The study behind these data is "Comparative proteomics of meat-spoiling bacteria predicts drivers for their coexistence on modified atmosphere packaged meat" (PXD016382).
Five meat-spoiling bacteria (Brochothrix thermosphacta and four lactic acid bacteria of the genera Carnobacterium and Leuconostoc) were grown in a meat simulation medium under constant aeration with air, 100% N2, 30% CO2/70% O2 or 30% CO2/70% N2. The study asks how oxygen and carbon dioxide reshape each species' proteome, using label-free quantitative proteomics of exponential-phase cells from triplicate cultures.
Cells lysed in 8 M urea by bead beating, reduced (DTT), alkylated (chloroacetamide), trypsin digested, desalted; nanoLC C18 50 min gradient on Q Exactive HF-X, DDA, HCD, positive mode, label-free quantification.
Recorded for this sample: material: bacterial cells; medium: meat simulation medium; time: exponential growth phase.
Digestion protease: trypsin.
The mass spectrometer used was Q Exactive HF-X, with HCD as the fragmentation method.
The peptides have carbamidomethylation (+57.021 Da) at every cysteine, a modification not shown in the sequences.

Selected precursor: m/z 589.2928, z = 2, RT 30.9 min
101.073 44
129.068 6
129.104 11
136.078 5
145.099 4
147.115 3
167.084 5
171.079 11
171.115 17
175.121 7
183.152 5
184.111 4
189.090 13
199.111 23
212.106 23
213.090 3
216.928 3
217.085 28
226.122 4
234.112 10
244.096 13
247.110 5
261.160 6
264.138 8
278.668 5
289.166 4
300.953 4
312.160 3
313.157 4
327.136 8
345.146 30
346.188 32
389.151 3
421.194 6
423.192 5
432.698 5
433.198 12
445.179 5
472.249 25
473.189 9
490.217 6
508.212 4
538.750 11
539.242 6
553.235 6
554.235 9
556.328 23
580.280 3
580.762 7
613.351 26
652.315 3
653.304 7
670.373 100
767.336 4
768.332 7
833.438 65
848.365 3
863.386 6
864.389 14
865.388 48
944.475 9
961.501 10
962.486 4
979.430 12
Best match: TDQYGGPIGNR
Certainty: 99%
Monoisotopic mass: 1176.5523 Da
Mass error: +15.9 ppm
Explained intensity: 57%
Observed mass: 1176.571 Da
Assignments:
101.073 44 Imm-Q
129.068 6 n/a
129.104 11 n/a
136.078 5 Imm-Y
145.099 4 n/a
147.115 3 n/a
167.084 5 n/a
171.079 11 n/a
171.115 17 int(IG)
175.121 7 y1
183.152 5 n/a
184.111 4 n/a
189.090 13 a2
199.111 23 n/a
212.106 23 int(GGP)
213.090 3 n/a
216.928 3 n/a
217.085 28 b2
226.122 4 n/a
234.112 10 n/a
244.096 13 int(DQ)
247.110 5 n/a
261.160 6 n/a
264.138 8 n/a
278.668 5 y5++
289.166 4 y2
300.953 4 n/a
312.160 3 n/a
313.157 4 n/a
327.136 8 b3-H2O
345.146 30 b3
346.188 32 y3
389.151 3 n/a
421.194 6 n/a
423.192 5 n/a
432.698 5 n/a
433.198 12 n/a
445.179 5 n/a
472.249 25 n/a
473.189 9 n/a
490.217 6 n/a
508.212 4 b4
538.750 11 n/a
539.242 6 n/a
553.235 6 n/a
554.235 9 n/a
556.328 23 y5
580.280 3 n/a
580.762 7 n/a
613.351 26 y6
652.315 3 n/a
653.304 7 n/a
670.373 100 y7
767.336 4 n/a
768.332 7 n/a
833.438 65 y8
848.365 3 n/a
863.386 6 n/a
864.389 14 n/a
865.388 48 n/a
944.475 9 y9-NH3
961.501 10 y9
962.486 4 n/a
979.430 12 n/a